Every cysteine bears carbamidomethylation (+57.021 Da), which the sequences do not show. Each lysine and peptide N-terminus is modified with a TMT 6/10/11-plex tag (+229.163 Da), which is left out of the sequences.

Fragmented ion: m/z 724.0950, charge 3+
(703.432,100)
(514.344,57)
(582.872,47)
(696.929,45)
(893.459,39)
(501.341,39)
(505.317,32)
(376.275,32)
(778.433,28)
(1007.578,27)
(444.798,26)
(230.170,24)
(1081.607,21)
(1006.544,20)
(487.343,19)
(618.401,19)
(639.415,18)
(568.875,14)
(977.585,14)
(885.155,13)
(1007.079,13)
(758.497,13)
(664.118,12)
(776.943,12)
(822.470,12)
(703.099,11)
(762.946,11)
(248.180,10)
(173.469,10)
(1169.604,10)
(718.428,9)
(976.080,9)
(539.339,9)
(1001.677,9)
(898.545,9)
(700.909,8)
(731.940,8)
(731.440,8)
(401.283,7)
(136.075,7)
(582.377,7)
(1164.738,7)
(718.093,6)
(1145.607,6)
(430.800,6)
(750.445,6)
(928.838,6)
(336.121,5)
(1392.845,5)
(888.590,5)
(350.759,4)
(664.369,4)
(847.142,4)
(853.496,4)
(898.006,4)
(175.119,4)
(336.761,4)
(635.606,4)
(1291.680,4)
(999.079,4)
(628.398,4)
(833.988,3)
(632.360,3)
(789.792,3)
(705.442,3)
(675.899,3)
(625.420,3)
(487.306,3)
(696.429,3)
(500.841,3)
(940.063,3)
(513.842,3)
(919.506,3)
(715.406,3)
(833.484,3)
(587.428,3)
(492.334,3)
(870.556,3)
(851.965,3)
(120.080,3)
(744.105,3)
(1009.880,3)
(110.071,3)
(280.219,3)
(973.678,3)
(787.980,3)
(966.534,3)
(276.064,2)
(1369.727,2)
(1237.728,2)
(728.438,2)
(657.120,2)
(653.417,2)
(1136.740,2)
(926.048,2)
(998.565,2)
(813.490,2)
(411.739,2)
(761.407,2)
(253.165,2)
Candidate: KLTSLYLDCLEK
ID confidence: near certain, 99%
Calculated mass: 2169.2688 Da
Error: -2.6 ppm
Share of listed intensity explained: 47%
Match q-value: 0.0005
Fragment matches: b6²⁺ 582.872 | b8²⁺ 696.929 | y5 893.459 | b5²⁺ 501.341 | y2 505.317 | y1 376.275 | y4 778.433 | b4²⁺ 444.798 | whole tag 230.170 | y6 1006.544 | y3 618.401 | b7²⁺ 639.415 | b9²⁺ 776.943 | y7 1169.604 | p-H2O³⁺ isotope 718.428 | b5 1001.677 | b3²⁺ 401.283 | Y immonium 136.075 | b6 1164.738 | p-H2O³⁺ 718.093 | b8 1392.845 | b4 888.590 | b2²⁺ 350.759 | b11²⁺ 898.006 | b10²⁺ isotope 833.988 | y2-H2O 487.306 | b10²⁺ 833.484 | b1 587.428 | b5-H2O²⁺ 492.334 | a5 973.678 | int. DC 276.064 | y9 1369.727 | a6 1136.740 | y4-NH3 761.407 | y2²⁺ 253.165

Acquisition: Species of origin: Thermochaetoides thermophila. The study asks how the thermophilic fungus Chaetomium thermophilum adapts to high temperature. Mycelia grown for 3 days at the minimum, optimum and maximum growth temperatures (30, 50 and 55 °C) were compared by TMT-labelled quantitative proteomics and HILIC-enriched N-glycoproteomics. Experimental condition: strain: CGMCC 3.17990; material: mycelium; medium: CCM medium; time: 3 days growth; temperature: 30, 50 and 55 °C mixed in one TMT set; fraction: 16. The digest was prepared with trypsin. Instrument: Q Exactive Plus, HCD.